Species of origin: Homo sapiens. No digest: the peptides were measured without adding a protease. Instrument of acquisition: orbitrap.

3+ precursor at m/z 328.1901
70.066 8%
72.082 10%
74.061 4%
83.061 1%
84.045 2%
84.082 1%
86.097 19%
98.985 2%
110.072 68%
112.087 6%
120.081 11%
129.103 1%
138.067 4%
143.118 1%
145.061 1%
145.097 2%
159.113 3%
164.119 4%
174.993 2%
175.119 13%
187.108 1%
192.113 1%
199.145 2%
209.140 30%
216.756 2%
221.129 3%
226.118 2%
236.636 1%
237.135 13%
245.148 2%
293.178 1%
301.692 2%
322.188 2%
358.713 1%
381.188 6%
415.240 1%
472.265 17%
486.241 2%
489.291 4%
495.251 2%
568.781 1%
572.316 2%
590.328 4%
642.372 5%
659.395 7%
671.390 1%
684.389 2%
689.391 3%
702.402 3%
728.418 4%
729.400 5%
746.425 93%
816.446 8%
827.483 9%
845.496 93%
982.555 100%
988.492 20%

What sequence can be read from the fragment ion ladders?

For the precursor at m/z 328.1901 in charge state 3+, the neutral mass is 981.548 Da.

y-ion series, C-terminus onward, starting at 19.018 (water plus a proton):
y1 175.119: +156.101 = R
y(n) 489.291: +314.172 = a gap that could be K + W
y(n) 659.395: +170.104 = a gap that could be A + V, or G + L/I
y(n) 746.425: +87.030 = S
y(n) 845.496: +99.071 = V
From the final y ion to the whole peptide (MH+): 137.06 = H

Starting from a proton (1.007), the b series reads from the N-terminus:
b2 237.135: +236.128 = a gap that could be H + V
b4 381.188: +144.053 = a gap that could be G + S

From b 381.188, y 659.395 and the neutral mass: 57.02 = G
From b 381.188, y 489.291 and the neutral mass: 113.08 = L/I

So far the sequence reads HVSGL[314.172]R, with masses in place of the unread parts. Mass does not tell L from I, so L stands for either.

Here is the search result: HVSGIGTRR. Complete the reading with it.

Gap 314.172 -> GTR (314.170)
Peptide mass: 981.547 Da (calculated).

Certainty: almost certain, 99%
Annotation: 72.082 -> immonium V; 74.061 -> immonium T; 86.097 -> immonium L/I; 110.072 -> immonium H; 112.087 -> immonium R-NH3; 145.061 -> int SG; 159.113 -> int VS-CO; 175.119 -> y1; 187.108 -> int VS; 209.140 -> a2; 236.636 -> y4-NH3^2; 237.135 -> b2; 245.148 -> y4^2; 293.178 -> y5-NH3^2; 301.692 -> y5^2; 322.188 -> parent-H2O^3; 381.188 -> b4; 415.240 -> y3-NH3; 472.265 -> y4-NH3; 489.291 -> y4; 642.372 -> y6-NH3; 659.395 -> y6; 728.418 -> y7-H2O; 729.400 -> y7-NH3; 746.425 -> y7; 827.483 -> y8-H2O; 845.496 -> y8; 982.555 -> parent